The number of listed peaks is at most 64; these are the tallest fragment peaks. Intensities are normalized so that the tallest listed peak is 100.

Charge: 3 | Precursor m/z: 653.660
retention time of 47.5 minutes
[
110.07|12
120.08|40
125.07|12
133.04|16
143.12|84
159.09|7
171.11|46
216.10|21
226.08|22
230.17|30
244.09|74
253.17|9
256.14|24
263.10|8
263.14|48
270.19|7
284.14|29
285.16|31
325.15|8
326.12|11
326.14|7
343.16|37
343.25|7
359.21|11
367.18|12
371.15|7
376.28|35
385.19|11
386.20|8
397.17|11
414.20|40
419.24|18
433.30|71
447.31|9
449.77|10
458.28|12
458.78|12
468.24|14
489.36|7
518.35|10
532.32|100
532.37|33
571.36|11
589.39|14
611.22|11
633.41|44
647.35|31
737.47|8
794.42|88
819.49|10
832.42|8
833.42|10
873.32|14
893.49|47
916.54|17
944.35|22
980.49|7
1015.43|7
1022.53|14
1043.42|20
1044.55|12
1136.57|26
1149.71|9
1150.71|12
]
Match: HGDWDFDAVPWTVGK(+229.16)
Chance of being right: 0.99
Other candidates: -
Calculated mass: 1957.9526 Da; Share of listed intensity explained: 29%; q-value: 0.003; Neutral mass: 1957.958 Da; Order not fixed by the main ion series: H1-D5, F6-D7
Peak annotations:
immonium H: 110.07
immonium F: 120.08
immonium W: 159.09
cleaved tag: 230.17
int(PWT-H2O): 367.18
y1+: 376.28
int(PWT): 385.19
y2+: 433.30
y6-H2O++: 449.77
y6++: 458.78
y3+: 532.37
b5+: 611.22
y4+: 633.41
y5+: 819.49
b7+: 873.32
y6+: 916.54
b8+: 944.35
a9+: 1015.43
b9+: 1043.42

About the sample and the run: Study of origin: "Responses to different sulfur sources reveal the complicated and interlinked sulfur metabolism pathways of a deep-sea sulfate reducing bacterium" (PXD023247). The sample analysed here came from Oceanidesulfovibrio marinus. Protease: trypsin. Acquisition: HCD on Q Exactive Plus.